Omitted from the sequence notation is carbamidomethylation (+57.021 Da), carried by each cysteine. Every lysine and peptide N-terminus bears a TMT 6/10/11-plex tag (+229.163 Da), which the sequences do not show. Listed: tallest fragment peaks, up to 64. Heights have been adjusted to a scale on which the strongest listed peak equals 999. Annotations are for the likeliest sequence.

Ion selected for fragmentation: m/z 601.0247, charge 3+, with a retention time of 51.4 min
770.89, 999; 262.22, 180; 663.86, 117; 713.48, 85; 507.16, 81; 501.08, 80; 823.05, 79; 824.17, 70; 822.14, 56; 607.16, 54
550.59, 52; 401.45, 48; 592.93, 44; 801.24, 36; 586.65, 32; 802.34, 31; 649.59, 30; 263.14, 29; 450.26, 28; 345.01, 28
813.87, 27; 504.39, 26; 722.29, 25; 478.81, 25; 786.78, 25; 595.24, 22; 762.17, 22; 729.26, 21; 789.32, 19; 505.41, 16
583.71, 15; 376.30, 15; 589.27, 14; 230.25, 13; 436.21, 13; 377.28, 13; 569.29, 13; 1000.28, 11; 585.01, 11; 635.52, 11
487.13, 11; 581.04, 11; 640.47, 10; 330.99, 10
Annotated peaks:
y2	262.22
b1	345.01
b8++	663.86
b10++	770.89
b3	801.24
b11++	813.87
Proposed sequence: DVKPSNILVN[Deamidated]SR (confidence 0.85); else DVKPSN[Deamidated]ILVNSR (confidence 0.10)
These differ only in where the modification sits.
PTMs: deamidation on N10 | Calculated mass: 1800.0511 Da | Precursor mass error: +0.7 ppm | Explained intensity: 54% | Cleavages seen: 5 of 11 | Precursor neutral mass: 1800.052 Da | Stretches of unproven order: V2-K3, P4-L8, V9-N10

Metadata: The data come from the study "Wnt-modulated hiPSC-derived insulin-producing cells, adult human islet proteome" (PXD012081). The sample is from Homo sapiens. Sample details: run type: fraction series; material: hiPSC-derived pancreatic endocrine cells and adult pancreatic islets (mixed in TMT pool); extract: basic pH reversed-phase peptide fraction. Digestion was done with trypsin. Acquisition: CID on Orbitrap Fusion. Fragment masses are of low resolution, good to about 0.5 m/z.